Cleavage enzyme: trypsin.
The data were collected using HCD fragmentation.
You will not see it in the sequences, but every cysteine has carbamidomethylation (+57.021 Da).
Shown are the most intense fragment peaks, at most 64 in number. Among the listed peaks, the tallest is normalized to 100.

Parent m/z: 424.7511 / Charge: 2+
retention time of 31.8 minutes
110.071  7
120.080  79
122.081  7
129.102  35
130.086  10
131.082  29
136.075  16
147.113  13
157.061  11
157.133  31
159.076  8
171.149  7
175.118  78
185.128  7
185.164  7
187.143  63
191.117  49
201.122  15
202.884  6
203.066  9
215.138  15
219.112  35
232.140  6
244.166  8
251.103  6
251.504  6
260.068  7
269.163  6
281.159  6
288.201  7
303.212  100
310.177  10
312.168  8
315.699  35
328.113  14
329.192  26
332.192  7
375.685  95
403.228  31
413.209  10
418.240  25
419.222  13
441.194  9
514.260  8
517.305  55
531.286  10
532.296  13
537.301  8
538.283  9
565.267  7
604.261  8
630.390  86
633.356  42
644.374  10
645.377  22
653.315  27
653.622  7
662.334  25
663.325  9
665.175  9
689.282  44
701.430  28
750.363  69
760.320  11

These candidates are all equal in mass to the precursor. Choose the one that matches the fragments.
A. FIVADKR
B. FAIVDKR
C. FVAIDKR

B
Series b and y, matched ions: 4 for A, 9 for B and 4 for C.

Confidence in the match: confident, 99%
Peak labels:
120.080 → imm. F
175.118 → y(1)
191.117 → a(2)
219.112 → b(2)
303.212 → y(2)
315.699 → y(5)^2+
332.192 → b(3)
418.240 → y(3)
517.305 → y(4)
630.390 → y(5)
701.430 → y(6)